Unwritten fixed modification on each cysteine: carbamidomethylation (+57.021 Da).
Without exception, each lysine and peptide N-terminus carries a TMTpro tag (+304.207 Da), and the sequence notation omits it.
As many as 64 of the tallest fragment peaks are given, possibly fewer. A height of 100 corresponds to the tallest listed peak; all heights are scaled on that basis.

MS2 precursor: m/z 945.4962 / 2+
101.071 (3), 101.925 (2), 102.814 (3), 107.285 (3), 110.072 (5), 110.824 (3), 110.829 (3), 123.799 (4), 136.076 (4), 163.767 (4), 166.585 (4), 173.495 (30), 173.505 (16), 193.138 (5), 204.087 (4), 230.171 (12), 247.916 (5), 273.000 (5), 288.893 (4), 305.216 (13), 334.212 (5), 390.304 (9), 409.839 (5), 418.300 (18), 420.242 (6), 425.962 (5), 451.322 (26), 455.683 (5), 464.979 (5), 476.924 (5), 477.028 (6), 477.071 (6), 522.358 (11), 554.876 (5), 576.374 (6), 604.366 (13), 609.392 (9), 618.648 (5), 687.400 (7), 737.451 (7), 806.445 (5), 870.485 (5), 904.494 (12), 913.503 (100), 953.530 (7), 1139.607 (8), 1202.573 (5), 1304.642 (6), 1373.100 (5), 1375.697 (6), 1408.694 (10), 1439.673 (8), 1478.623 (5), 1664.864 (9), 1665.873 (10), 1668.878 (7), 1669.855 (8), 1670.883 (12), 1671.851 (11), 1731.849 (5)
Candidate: LGEM[Oxidation]WSEQSAK (confident)
Modifications: oxidation on M4
Elemental formula: C70[13C]14H134N16[15N]4O26S
Monoisotopic mass: 1888.9850 Da
Precursor mass error: -3.8 ppm
Intensity explained: 47%
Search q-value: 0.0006
Precursor neutral mass: 1888.978 Da
Stretches of unproven order: G2-E3, S6-E7
Ions assigned: 101.071 is imm Q | 305.216 is cleaved tag | 390.304 is a1 | 418.300 is b1 | 451.322 is y1 | 522.358 is y2 | 576.374 is a3 | 604.366 is b3 | 609.392 is y3 | 687.400 is b4-CH4SO | 737.451 is y4 | 913.503 is prec-CH4SO 2+ | 953.530 is y6 | 1139.607 is y7 | 1304.642 is b9-CH4SO | 1439.673 is b10

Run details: In terms of species, the sample is from Mus musculus. Proteins were digested with trypsin. Acquisition details: instrument Orbitrap Fusion, fragmentation HCD.